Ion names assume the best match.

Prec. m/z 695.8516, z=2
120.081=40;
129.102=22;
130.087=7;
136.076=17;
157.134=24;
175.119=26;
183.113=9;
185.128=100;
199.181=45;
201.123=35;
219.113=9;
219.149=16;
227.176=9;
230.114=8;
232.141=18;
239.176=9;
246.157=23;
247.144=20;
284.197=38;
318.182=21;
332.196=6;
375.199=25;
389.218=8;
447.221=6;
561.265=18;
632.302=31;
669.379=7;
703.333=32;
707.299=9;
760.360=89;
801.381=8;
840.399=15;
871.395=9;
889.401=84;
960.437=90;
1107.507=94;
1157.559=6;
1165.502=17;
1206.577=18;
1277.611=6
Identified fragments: 185.128 is b2, 1107.507 is y11, 960.437 is y10, 760.360 is y8, 889.401 is y9, 120.081 is immonium F, 284.197 is b3, 703.333 is y7, 632.302 is y6, 175.119 is y1, 375.199 is y3, 157.134 is a2, 246.157 is y2, 318.182 is int. AVF, 247.144 is int. VF, 561.265 is y5, 1206.577 is y12, 219.149 is int. VF-CO, 219.113 is int. FA, 871.395 is y9-H2O, 389.218 is int. AVFA, 447.221 is int. VFAE, 1277.611 is y13
Top hit: IAVFAEGAAADEAR
Confidence: very strong, 99%
Also possible: none close
Modified residues: none | Chemical formula: C60H95N17O21 | Mass error: -0.1 ppm | Explained intensity: 77% | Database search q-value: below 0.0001 | Source protein: CL1 (A0A3Q7J4F8) | Residues: 550-563 | Neutral mass: 1389.689 Da

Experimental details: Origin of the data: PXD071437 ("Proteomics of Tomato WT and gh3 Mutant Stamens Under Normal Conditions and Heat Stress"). The origin of the sample is Solanum lycopersicum. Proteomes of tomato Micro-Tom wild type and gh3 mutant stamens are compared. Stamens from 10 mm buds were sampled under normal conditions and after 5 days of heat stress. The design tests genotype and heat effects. Recorded for this sample: strain: Micro-Tom; material: stamens from 10 mm floral buds. Digestion protease: trypsin. The measurements were made on Q Exactive.